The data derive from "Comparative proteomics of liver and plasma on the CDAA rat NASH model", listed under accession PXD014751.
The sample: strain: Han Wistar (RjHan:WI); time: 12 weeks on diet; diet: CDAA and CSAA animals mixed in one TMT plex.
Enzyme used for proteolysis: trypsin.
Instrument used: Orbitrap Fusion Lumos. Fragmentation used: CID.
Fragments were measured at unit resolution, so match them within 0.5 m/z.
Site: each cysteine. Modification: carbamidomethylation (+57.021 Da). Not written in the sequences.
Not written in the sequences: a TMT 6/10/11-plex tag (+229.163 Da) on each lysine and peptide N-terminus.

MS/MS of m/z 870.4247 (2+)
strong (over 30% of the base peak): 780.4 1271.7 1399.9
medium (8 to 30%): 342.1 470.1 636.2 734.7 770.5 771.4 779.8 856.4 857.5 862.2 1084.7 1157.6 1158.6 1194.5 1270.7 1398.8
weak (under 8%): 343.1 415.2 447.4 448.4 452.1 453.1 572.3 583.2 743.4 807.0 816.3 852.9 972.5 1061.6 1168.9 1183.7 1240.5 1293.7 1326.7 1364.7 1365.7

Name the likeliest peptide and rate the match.
ALSAGNIDDALQCY [0.99]

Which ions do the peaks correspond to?
342.1 = y2; 452.1 = y3-H2O; 470.1 = y3; 572.3 = b4; 583.2 = y4; 743.4 = b6; 856.4 = b7; 857.5 = b7+i; 862.2 = precursor-NH3^2; 1157.6 = b10; 1158.6 = b10+i; 1270.7 = b11; 1398.8 = b12

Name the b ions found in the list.
b4, b6, b7, b10, b11 and b12.

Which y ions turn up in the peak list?
y2, y3 and y4.

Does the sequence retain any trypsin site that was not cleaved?
Count: 0.